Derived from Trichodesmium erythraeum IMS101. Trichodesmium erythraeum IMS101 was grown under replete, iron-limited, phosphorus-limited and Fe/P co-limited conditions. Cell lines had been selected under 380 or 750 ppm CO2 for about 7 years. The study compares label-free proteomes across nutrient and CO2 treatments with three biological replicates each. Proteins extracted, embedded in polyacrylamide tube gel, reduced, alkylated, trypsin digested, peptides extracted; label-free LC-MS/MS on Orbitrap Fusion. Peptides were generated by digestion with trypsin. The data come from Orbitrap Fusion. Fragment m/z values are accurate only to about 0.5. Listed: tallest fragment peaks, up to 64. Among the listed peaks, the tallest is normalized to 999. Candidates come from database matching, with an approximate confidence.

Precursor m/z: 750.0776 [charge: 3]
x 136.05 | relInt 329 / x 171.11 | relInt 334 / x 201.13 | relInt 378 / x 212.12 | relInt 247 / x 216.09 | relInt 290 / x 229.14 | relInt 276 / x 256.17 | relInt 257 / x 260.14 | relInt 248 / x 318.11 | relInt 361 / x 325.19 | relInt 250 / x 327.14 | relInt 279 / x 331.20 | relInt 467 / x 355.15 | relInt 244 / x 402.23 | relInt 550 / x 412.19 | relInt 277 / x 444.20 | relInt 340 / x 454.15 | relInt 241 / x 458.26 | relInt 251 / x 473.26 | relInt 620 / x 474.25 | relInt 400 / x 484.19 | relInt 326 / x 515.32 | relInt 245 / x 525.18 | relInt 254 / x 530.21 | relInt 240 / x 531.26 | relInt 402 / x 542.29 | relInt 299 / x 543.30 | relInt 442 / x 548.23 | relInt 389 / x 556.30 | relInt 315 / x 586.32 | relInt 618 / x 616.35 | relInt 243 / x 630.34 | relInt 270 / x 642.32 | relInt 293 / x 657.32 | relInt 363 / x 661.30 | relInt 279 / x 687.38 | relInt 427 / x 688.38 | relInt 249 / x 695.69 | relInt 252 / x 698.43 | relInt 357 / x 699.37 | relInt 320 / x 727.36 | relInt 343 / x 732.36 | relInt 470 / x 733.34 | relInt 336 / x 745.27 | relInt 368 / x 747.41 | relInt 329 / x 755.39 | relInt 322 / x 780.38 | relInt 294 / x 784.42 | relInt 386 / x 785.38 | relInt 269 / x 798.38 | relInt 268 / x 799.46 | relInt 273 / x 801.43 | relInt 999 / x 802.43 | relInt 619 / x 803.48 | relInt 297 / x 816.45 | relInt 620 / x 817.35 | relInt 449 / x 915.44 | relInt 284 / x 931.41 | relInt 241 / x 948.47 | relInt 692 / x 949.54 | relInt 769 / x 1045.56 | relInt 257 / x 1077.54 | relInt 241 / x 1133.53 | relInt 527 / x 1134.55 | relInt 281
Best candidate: SKDIVTTAVEAGQFNTLAAALK
Reliability: 99%
Elemental formula: C99H166N26O33; Theoretical neutral mass: 2247.2111 Da; Mass error: -0.0 ppm; Backbone bonds with an ion: 15 of 21; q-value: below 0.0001; Protein: Beta-Ig-H3/fasciclin (Tery_3373, Q10Z49); Position in protein: 58-79; Precursor neutral mass: 2247.211 Da; Residues the ladder does not order: S1-K2, D3-I4, E10-A11, G12-Q13, L21-K22
Fragment assignments:
x 136.05 | relInt 329 | annotation unassigned / x 171.11 | relInt 334 | annotation unassigned / x 201.13 | relInt 378 | annotation unassigned / x 212.12 | relInt 247 | annotation unassigned / x 216.09 | relInt 290 | annotation b2 / x 229.14 | relInt 276 | annotation unassigned / x 256.17 | relInt 257 | annotation unassigned / x 260.14 | relInt 248 | annotation y2 / x 318.11 | relInt 361 | annotation unassigned / x 325.19 | relInt 250 | annotation unassigned / x 327.14 | relInt 279 | annotation unassigned / x 331.20 | relInt 467 | annotation y3 / x 355.15 | relInt 244 | annotation unassigned / x 402.23 | relInt 550 | annotation y4 / x 412.19 | relInt 277 | annotation unassigned / x 444.20 | relInt 340 | annotation b4 / x 454.15 | relInt 241 | annotation unassigned / x 458.26 | relInt 251 | annotation b9++ / x 473.26 | relInt 620 | annotation y5 / x 474.25 | relInt 400 | annotation unassigned / x 484.19 | relInt 326 | annotation unassigned / x 515.32 | relInt 245 | annotation a5 / x 525.18 | relInt 254 | annotation b5-H2O / x 530.21 | relInt 240 | annotation unassigned / x 531.26 | relInt 402 | annotation unassigned / x 542.29 | relInt 299 | annotation unassigned / x 543.30 | relInt 442 | annotation b5 / x 548.23 | relInt 389 | annotation unassigned / x 556.30 | relInt 315 | annotation unassigned / x 586.32 | relInt 618 | annotation y6 / x 616.35 | relInt 243 | annotation a6 / x 630.34 | relInt 270 | annotation unassigned / x 642.32 | relInt 293 | annotation b13-NH3++ or b13-H2O++ / x 657.32 | relInt 363 | annotation unassigned / x 661.30 | relInt 279 | annotation unassigned / x 687.38 | relInt 427 | annotation y7 / x 688.38 | relInt 249 | annotation y7 isotope / x 695.69 | relInt 252 | annotation unassigned / x 698.43 | relInt 357 | annotation unassigned / x 699.37 | relInt 320 | annotation unassigned / x 727.36 | relInt 343 | annotation b7-H2O / x 732.36 | relInt 470 | annotation unassigned / x 733.34 | relInt 336 | annotation unassigned / x 745.27 | relInt 368 | annotation b7 / x 747.41 | relInt 329 | annotation unassigned / x 755.39 | relInt 322 | annotation unassigned / x 780.38 | relInt 294 | annotation unassigned / x 784.42 | relInt 386 | annotation unassigned / x 785.38 | relInt 269 | annotation unassigned / x 798.38 | relInt 268 | annotation b8-H2O / x 799.46 | relInt 273 | annotation b8-NH3 / x 801.43 | relInt 999 | annotation y8 / x 802.43 | relInt 619 | annotation y8 isotope / x 803.48 | relInt 297 | annotation unassigned / x 816.45 | relInt 620 | annotation b8 / x 817.35 | relInt 449 | annotation unassigned / x 915.44 | relInt 284 | annotation b9 / x 931.41 | relInt 241 | annotation y9-NH3 / x 948.47 | relInt 692 | annotation y9 / x 949.54 | relInt 769 | annotation unassigned / x 1045.56 | relInt 257 | annotation unassigned / x 1077.54 | relInt 241 | annotation unassigned / x 1133.53 | relInt 527 | annotation y11 / x 1134.55 | relInt 281 | annotation y11 isotope